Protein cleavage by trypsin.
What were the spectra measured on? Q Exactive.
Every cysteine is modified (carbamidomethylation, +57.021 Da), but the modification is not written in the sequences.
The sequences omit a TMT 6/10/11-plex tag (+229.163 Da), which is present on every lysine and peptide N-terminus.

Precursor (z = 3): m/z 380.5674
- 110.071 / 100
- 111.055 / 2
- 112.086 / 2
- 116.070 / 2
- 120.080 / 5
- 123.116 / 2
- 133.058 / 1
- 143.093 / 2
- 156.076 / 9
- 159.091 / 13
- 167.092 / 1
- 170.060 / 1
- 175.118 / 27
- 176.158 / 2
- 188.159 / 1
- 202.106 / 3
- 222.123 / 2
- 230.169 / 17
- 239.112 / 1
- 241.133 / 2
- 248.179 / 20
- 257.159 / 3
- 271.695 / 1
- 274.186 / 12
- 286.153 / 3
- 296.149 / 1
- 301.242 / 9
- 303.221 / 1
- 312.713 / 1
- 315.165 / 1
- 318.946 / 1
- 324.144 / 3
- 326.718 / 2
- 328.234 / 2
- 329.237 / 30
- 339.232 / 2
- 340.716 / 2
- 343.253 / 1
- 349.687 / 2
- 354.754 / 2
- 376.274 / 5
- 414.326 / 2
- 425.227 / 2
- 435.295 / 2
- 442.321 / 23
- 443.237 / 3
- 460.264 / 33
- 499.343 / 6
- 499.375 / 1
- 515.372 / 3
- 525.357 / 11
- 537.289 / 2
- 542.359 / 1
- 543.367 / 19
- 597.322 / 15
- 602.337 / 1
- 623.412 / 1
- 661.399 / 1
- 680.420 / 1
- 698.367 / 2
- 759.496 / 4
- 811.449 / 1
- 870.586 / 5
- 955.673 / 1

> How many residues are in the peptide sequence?
Its length is 7 residues.

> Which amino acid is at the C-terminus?
R, arginine.

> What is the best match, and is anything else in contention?
  VLTHWVR - confident

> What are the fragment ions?
- Imm-H, 110.071
- Imm-R-NH3, 112.086
- Imm-W, 159.091
- y1, 175.118
- y3-NH3++, 222.123
- tag ion, 230.169
- TH internal, 239.112
- y2-NH3, 257.159
- y2, 274.186
- WV internal, 286.153
- HW-CO internal, 296.149
- a1, 301.242
- HW internal, 324.144
- b1, 329.237
- b4++, 340.716
- y5++, 349.687
- a2, 414.326
- b2, 442.321
- y3-NH3, 443.237
- y3, 460.264
- a3, 515.372
- b3-H2O, 525.357
- b3, 543.367
- y4, 597.322
- b4, 680.420
- y5, 698.367
- y6, 811.449

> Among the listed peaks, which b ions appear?
b1, b2, b3 and b4.